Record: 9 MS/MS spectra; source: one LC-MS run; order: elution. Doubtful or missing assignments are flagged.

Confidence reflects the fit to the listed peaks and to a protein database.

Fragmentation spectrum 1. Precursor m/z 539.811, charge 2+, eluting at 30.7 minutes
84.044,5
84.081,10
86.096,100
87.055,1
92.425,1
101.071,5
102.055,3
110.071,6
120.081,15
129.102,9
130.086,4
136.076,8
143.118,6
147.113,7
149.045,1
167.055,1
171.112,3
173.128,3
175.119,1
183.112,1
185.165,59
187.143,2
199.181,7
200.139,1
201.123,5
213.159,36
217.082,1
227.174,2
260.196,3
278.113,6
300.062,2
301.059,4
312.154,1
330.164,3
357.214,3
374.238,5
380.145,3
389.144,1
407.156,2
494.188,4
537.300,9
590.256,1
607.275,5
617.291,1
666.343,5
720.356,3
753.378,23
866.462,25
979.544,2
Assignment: VLLSEYNIK
Assignment confidence: 99%
Other contenders: -
Monoisotopic mass: 1077.6070 Da | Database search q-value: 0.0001 | Order taken from the database: none
Assignments: {"147.113": "y1", "260.196": "y2", "374.238": "y3", "537.300": "y4", "666.343": "y5", "753.378": "y6", "866.462": "y7", "979.544": "y8", "213.159": "b2", "129.102": "y1-H2O", "130.086": "y1-NH3", "357.214": "y3-NH3", "185.165": "a2", "173.128": "internal LS-CO", "183.112": "internal LS-H2O", "199.181": "internal LL-CO", "201.123": "internal LS", "217.082": "internal SE", "227.174": "internal LL", "278.113": "internal YN", "312.154": "internal LSE-H2O", "330.164": "internal LSE", "380.145": "internal SEY", "389.144": "internal EYN-H2O", "407.156": "internal EYN", "494.188": "internal SEYN", "84.044": "immonium E-H2O", "84.081": "immonium K-NH3", "86.096": "immonium L/I", "87.055": "immonium N", "102.055": "immonium E", "136.076": "immonium Y"}

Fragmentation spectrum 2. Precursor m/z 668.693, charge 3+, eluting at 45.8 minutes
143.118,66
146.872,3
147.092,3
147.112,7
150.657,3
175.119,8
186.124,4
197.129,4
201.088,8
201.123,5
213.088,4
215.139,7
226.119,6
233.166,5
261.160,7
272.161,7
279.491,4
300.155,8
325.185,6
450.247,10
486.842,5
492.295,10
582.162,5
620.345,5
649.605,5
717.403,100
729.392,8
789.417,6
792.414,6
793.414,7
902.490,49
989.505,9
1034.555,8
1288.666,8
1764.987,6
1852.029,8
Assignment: REFKVEAEIGQPQVAFR
Assignment confidence: 90%
Other contenders: -
Monoisotopic mass: 2003.0589 Da | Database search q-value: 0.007 | Order taken from the database: R1-E6, A7-E8, G10-Q11, V14-F16
Assignments: {"175.119": "y1", "492.295": "y4", "620.345": "y5", "717.403": "y6", "902.490": "y8", "789.417": "b6", "989.505": "b8", "272.161": "b4-H2O++", "201.088": "internal EA", "226.119": "internal QP", "300.155": "internal VEA", "325.185": "internal PQV"}

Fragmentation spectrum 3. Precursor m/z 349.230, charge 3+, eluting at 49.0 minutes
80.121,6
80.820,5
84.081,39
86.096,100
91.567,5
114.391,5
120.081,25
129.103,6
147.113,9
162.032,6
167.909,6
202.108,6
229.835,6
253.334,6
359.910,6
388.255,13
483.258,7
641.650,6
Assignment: KIVFGLGAIK
Assignment confidence: 60%
Other contenders: -
Assignments: {"147.113": "y1", "388.255": "y4", "129.103": "y1-H2O", "84.081": "immonium K-NH3", "86.096": "immonium L/I", "120.081": "immonium F"}

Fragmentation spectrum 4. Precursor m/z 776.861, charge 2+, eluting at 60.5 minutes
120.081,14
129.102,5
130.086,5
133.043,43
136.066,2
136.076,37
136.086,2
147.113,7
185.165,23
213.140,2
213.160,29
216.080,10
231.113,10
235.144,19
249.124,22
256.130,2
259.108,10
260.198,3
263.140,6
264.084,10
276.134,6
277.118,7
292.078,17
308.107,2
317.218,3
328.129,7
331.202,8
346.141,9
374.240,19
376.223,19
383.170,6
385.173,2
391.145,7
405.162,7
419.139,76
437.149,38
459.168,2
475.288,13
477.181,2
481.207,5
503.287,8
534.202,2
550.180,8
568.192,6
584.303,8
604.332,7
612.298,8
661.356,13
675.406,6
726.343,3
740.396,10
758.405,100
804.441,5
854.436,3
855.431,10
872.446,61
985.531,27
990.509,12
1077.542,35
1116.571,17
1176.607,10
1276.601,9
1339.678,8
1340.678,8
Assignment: EFC[Carbamidomethyl]MINPGTEGGIK
Assignment confidence: 99%
Other contenders: -
Monoisotopic mass: 1551.7062 Da | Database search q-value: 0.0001 | Order taken from the database: E1-F2
Assignments: {"147.113": "y1", "260.198": "y2", "317.218": "y3", "374.240": "y4", "503.287": "y5", "604.332": "y6", "661.356": "y7", "758.405": "y8", "872.446": "y9", "985.531": "y10", "1116.571": "y11", "1276.601": "y12", "277.118": "b2", "437.149": "b3", "568.192": "b4", "129.102": "y1-H2O", "130.086": "y1-NH3", "740.396": "y8-H2O", "854.436": "y9-H2O", "259.108": "b2-H2O", "419.139": "b3-H2O", "550.180": "b4-H2O", "249.124": "a2", "256.130": "internal PGT", "264.084": "internal C[Carbamidomethyl]M-CO", "292.078": "internal C[Carbamidomethyl]M", "308.107": "internal FC[Carbamidomethyl]", "385.173": "internal PGTE", "405.162": "internal C[Carbamidomethyl]MI", "120.081": "immonium F", "133.043": "immonium C(cam)"}
Probably co-isolated: VLYVSGEESLSQIK [z=2] - b2 213.160, b3 376.223, b4 475.288, y6 675.406, y7 804.441, y9 990.509, b10 1077.542, y11 1176.607, y12 1339.678

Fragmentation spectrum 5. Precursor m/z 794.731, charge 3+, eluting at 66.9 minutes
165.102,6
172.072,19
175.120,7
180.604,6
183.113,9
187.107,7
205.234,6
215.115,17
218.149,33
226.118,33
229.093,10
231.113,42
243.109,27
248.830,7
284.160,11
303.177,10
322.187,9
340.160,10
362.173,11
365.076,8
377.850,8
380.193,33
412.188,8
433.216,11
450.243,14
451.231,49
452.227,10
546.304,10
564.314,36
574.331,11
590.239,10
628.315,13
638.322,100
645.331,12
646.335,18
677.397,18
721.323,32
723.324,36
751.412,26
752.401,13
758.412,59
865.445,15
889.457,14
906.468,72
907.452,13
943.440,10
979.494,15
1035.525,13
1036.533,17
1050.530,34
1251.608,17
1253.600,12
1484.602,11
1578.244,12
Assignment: EIHAIINDPQNSANNISTFAGR
Assignment confidence: 99%
Other contenders: -
Monoisotopic mass: 2381.1724 Da | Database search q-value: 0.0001 | Order taken from the database: E1-H3, N7-D8, P9-Q10, N11-S12, S17-T18, A20-G21
Assignments: {"175.120": "y1", "303.177": "y3", "450.243": "y4", "638.322": "y6", "751.412": "y7", "865.445": "y8", "979.494": "y9", "1050.530": "y10", "1251.608": "y12", "380.193": "b3", "451.231": "b4", "226.118": "b4++", "564.314": "b5", "677.397": "b6", "906.468": "b8", "215.115": "y2-NH3", "433.216": "b4-H2O", "546.304": "b5-H2O", "907.452": "b17-H2O++", "229.093": "internal NN", "243.109": "internal QN", "322.187": "internal IHA", "340.160": "internal PQN"}

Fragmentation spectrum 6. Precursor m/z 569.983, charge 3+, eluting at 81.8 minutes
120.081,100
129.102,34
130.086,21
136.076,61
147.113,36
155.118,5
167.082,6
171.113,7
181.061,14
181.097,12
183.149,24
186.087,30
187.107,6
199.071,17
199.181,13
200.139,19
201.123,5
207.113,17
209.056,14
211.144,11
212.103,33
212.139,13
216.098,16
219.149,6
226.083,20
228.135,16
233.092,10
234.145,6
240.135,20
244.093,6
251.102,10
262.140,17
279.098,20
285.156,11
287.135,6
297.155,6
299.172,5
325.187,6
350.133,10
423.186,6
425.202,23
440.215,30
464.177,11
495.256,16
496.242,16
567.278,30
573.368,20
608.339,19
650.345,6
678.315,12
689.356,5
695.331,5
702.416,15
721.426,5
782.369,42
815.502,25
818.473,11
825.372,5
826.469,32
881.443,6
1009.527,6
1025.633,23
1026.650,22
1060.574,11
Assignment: ENPNLDPILEGIQKK
Assignment confidence: 45%
Other contenders: ENPNLDPILEGLQKK, probability 45%
These differ only by I and L, which have the same mass.
Assignments (best match): {"147.113": "y1", "573.368": "y5", "702.416": "y6", "815.502": "y7", "1025.633": "y9", "244.093": "b2", "129.102": "y1-H2O", "130.086": "y1-NH3", "226.083": "b2-H2O", "216.098": "a2"}
Probably co-isolated: YDANITFVSQAAYDK [z=3] - y2 262.140, b2 279.098, b3 350.133, y3 425.202, b4 464.177, y4 496.242, y5 567.278, y7 782.369

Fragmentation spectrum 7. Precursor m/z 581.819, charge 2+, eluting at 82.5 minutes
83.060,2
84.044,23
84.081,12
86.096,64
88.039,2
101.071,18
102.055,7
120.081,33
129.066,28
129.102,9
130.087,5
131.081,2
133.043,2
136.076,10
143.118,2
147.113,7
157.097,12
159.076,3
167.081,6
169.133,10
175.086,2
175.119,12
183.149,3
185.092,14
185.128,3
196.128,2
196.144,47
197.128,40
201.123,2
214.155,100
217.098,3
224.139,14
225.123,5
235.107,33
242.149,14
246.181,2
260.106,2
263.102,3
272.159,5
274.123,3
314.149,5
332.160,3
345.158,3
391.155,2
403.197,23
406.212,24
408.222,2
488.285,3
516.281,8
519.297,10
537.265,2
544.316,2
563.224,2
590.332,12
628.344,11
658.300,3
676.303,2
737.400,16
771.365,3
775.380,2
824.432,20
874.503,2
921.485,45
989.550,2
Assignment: QIPSFAIC[Carbamidomethyl]VK
Assignment confidence: 99%
Other contenders: -
Monoisotopic mass: 1161.6216 Da | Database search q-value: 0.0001 | Order taken from the database: Q1-I2
Assignments: {"147.113": "y1", "246.181": "y2", "406.212": "y3", "519.297": "y4", "590.332": "y5", "737.400": "y6", "824.432": "y7", "921.485": "y8", "242.149": "b2", "129.102": "y1-H2O", "130.087": "y1-NH3", "224.139": "b2-H2O", "225.123": "b2-NH3", "408.222": "b4-H2O", "101.071": "a1", "214.155": "a2", "157.097": "internal PS-CO", "167.081": "internal PS-H2O", "185.092": "internal PS", "185.128": "internal AI", "217.098": "internal SF-H2O", "235.107": "internal SF", "260.106": "internal C[Carbamidomethyl]V", "274.123": "internal IC[Carbamidomethyl]", "314.149": "internal PSF-H2O", "332.160": "internal PSF", "345.158": "internal AIC[Carbamidomethyl]", "403.197": "internal PSFA", "516.281": "internal PSFAI", "84.044": "immonium Q-NH3", "84.081": "immonium K-NH3", "86.096": "immonium L/I", "120.081": "immonium F", "133.043": "immonium C(cam)"}

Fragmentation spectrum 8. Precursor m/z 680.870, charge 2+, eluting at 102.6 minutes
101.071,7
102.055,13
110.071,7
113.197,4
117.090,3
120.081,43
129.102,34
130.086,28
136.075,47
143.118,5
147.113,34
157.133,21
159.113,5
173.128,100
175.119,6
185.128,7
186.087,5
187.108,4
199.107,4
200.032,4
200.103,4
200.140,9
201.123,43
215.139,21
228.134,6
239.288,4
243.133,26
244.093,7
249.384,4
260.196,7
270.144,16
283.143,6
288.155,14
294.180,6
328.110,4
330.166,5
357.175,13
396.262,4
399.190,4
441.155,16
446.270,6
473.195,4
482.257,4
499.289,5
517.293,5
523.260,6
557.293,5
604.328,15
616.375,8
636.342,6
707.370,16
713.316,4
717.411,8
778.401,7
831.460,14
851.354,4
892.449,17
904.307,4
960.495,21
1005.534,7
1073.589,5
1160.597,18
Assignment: SLSLENLSEQIK
Assignment confidence: 99%
Other contenders: -
Monoisotopic mass: 1359.7246 Da | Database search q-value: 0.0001 | Order taken from the database: S1-L2, E9-Q10
Assignments: {"147.113": "y1", "260.196": "y2", "517.293": "y4", "604.328": "y5", "717.411": "y6", "831.460": "y7", "960.495": "y8", "1073.589": "y9", "201.123": "b2", "288.155": "b3", "129.102": "y1-H2O", "130.086": "y1-NH3", "499.289": "y4-H2O", "270.144": "b3-H2O", "173.128": "a2", "200.140": "internal NL-CO", "215.139": "internal LE-CO", "228.134": "internal NL", "243.133": "internal LE", "244.093": "internal EN", "330.166": "internal SLE", "357.175": "internal LEN", "101.071": "immonium Q", "102.055": "immonium E"}

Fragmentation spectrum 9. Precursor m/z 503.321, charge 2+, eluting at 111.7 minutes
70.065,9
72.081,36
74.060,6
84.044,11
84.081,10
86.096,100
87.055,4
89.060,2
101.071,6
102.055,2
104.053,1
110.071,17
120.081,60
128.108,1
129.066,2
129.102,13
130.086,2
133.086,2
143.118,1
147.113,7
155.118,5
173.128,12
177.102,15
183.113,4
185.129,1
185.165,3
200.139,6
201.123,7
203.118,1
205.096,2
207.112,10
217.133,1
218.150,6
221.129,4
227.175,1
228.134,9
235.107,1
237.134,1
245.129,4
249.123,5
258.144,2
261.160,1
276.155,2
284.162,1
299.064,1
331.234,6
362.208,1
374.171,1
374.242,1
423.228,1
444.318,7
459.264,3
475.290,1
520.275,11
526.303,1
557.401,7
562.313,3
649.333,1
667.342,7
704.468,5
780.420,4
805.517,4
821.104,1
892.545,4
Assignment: LSTFILLAK
Assignment confidence: 99%
Other contenders: -
Monoisotopic mass: 1004.6270 Da | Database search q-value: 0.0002 | Order taken from the database: none
Assignments: {"147.113": "y1", "218.150": "y2", "331.234": "y3", "444.318": "y4", "557.401": "y5", "704.468": "y6", "805.517": "y7", "892.545": "y8", "201.123": "b2", "129.102": "y1-H2O", "130.086": "y1-NH3", "200.139": "y2-H2O", "183.113": "b2-H2O", "284.162": "b3-H2O", "173.128": "a2", "185.129": "internal LA", "221.129": "internal TF-CO", "227.175": "internal IL", "249.123": "internal TF", "261.160": "internal FI", "362.208": "internal TFI", "374.242": "internal FIL", "475.290": "internal TFIL", "74.060": "immonium T", "84.081": "immonium K-NH3", "86.096": "immonium L/I", "120.081": "immonium F"}

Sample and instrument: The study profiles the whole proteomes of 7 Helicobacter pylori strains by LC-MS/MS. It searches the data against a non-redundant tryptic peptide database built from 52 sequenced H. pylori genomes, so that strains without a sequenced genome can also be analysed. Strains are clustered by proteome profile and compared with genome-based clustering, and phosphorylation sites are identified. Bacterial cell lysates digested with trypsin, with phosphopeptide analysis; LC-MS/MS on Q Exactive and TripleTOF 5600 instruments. Conditions of this sample: organism: Helicobacter pylori. Digestion enzyme: trypsin.